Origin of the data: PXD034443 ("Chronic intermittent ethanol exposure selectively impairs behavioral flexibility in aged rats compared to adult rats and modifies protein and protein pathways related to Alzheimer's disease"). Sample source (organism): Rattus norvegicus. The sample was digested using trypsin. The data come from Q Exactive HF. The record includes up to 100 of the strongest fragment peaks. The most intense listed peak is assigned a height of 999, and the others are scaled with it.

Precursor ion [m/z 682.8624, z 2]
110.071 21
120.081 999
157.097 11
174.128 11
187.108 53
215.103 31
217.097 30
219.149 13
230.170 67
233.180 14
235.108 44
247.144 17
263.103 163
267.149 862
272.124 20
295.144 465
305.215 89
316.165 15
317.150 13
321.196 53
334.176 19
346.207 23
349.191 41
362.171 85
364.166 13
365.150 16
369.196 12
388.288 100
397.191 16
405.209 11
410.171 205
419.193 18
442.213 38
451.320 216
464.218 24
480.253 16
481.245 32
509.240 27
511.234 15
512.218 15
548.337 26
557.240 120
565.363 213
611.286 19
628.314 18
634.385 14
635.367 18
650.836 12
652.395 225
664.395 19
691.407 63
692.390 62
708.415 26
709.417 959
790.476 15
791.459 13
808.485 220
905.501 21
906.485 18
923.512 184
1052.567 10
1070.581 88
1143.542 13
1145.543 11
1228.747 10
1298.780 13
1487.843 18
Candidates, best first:
- FFFDVGSNK[TMTpro] (99%)
Chemical formula: C59[13C]7H94N12[15N]2O17 | Monoisotopic mass: 1363.7097 Da | Explained intensity: 88% | Precursor neutral mass: 1363.710 Da
Labelled peaks:
451.32: y1
565.36: y2
652.40: y3
709.42: y4
808.49: y5
923.51: y6
1070.58: y7
295.14: b2
442.21: b3
557.24: b4
548.34: y2-NH3
634.39: y3-H2O
635.37: y3-NH3
691.41: y4-H2O
692.39: y4-NH3
346.21: y4-H2O 2+
790.48: y5-H2O
791.46: y5-NH3
905.50: y6-H2O
906.49: y6-NH3
1052.57: y7-H2O
267.15: a2
157.10: int(VG)
187.11: int(DV-CO)
215.10: int(DV)
235.11: int(FD-CO)
263.10: int(FD)
272.12: int(DVG)
362.17: int(FDV)
410.17: int(FFD)
419.19: int(FDVG)
509.24: int(FFDV)
120.08: immonium F
305.22: cleaved tag